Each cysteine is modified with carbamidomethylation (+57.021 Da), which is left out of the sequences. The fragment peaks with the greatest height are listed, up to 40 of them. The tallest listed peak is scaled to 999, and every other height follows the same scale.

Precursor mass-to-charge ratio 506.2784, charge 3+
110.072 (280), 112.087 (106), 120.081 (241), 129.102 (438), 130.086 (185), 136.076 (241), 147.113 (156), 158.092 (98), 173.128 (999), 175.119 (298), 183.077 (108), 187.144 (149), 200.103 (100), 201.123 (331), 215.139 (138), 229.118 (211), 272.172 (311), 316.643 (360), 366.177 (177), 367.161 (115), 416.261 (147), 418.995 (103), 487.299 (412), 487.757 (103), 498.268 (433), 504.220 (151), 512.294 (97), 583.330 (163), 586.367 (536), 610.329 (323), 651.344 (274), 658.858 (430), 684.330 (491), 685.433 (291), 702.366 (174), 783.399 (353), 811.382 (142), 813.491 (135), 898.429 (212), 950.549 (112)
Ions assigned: {"y1+ +R": 175.119, "y4+ +VAA": 416.261, "y5+ +A": 487.299, "y6+ +V": 586.367, "y7+ +V": 685.433, "y8+ +Q": 813.491, "y9+ +H": 950.549, "y12++ +PGD": 610.329, "y13++ +P": 658.858, "b2+ +SL": 201.123, "y1-NH3+": 158.092, "a2+": 173.128, "internal PPGD": 367.161, "internal PPGDH": 504.220, "imm H": 110.072, "imm R-NH3": 112.087}
Candidate: SLPPGDHQVVAVAAR
Conf.: 0.99
Elemental formula: C66H109N21O20
Calculated mass: 1515.8158 Da
Explained intensity: 47%
Bonds covered: 9 of 14
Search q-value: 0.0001
Protein match: Trans-1,2-dihydrobenzene-1,2-diol dehydrogenase (dhdh.2, A0A8P4K8B3)
Protein positions: 23-37
Observed mass: 1515.813 Da
Order not shown by the fragments: S1-L2, P4-D6, V12-A14

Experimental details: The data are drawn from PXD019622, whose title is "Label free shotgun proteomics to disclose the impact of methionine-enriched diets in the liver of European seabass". The material is from Dicentrarchus labrax. Sample conditions: material: liver; time: 85 days of feeding. The proteins had been digested by trypsin. Tandem mass spectra were obtained on Q Exactive.